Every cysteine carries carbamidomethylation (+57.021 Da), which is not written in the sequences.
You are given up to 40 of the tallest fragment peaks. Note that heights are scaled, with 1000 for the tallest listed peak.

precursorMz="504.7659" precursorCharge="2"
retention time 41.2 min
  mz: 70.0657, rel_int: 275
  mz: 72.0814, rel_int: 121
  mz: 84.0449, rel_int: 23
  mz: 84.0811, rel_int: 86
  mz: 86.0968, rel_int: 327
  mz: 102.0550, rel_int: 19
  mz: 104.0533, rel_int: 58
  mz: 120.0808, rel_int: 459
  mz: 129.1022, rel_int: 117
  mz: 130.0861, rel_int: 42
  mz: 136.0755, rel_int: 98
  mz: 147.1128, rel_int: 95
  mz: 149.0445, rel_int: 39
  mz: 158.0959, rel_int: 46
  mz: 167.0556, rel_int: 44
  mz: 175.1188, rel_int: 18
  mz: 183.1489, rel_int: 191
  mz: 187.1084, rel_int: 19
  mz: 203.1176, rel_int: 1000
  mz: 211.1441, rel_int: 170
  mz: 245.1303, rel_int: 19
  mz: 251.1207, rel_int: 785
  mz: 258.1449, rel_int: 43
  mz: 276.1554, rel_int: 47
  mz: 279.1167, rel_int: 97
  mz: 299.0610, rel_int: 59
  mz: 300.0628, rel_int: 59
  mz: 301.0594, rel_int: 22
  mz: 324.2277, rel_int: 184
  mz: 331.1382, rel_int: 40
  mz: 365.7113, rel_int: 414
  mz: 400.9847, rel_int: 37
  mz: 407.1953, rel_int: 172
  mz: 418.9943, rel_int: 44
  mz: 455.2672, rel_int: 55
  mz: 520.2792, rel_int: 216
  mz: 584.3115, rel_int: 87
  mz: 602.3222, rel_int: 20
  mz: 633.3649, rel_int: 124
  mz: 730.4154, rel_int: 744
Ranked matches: {"FMPLLMEK": "leaning", "FMPILMEK": "doubtful"}
The sequence fits with Ile and with Leu.
Fragment ions for the leading candidate:
  mz: 70.0657, rel_int: 275, annotation: Imm-P
  mz: 72.0814, rel_int: 121, annotation: ?
  mz: 84.0449, rel_int: 23, annotation: Imm-E-H2O
  mz: 84.0811, rel_int: 86, annotation: Imm-K-NH3
  mz: 86.0968, rel_int: 327, annotation: Imm-L/I
  mz: 102.0550, rel_int: 19, annotation: Imm-E
  mz: 104.0533, rel_int: 58, annotation: Imm-M
  mz: 120.0808, rel_int: 459, annotation: Imm-F
  mz: 129.1022, rel_int: 117, annotation: y1-H2O
  mz: 130.0861, rel_int: 42, annotation: y1-NH3
  mz: 136.0755, rel_int: 98, annotation: ?
  mz: 147.1128, rel_int: 95, annotation: y1
  mz: 149.0445, rel_int: 39, annotation: ?
  mz: 158.0959, rel_int: 46, annotation: ?
  mz: 167.0556, rel_int: 44, annotation: ?
  mz: 175.1188, rel_int: 18, annotation: ?
  mz: 183.1489, rel_int: 191, annotation: internal PL-CO
  mz: 187.1084, rel_int: 19, annotation: ?
  mz: 203.1176, rel_int: 1000, annotation: ?
  mz: 211.1441, rel_int: 170, annotation: internal PL
  mz: 245.1303, rel_int: 19, annotation: internal LM
  mz: 251.1207, rel_int: 785, annotation: a2
  mz: 258.1449, rel_int: 43, annotation: y2-H2O
  mz: 276.1554, rel_int: 47, annotation: y2
  mz: 279.1167, rel_int: 97, annotation: b2
  mz: 299.0610, rel_int: 59, annotation: ?
  mz: 300.0628, rel_int: 59, annotation: ?
  mz: 301.0594, rel_int: 22, annotation: ?
  mz: 324.2277, rel_int: 184, annotation: internal PLL
  mz: 331.1382, rel_int: 40, annotation: ?
  mz: 365.7113, rel_int: 414, annotation: y6^2+
  mz: 400.9847, rel_int: 37, annotation: ?
  mz: 407.1953, rel_int: 172, annotation: y3
  mz: 418.9943, rel_int: 44, annotation: ?
  mz: 455.2672, rel_int: 55, annotation: internal MPLL
  mz: 520.2792, rel_int: 216, annotation: y4
  mz: 584.3115, rel_int: 87, annotation: internal PLLME
  mz: 602.3222, rel_int: 20, annotation: ?
  mz: 633.3649, rel_int: 124, annotation: y5
  mz: 730.4154, rel_int: 744, annotation: y6

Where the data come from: Sample details: material: salivary glands (mature females); extract: soluble protein, trypsin digest. The protein sample was treated with trypsin for digestion. Instrument | Q Exactive Plus.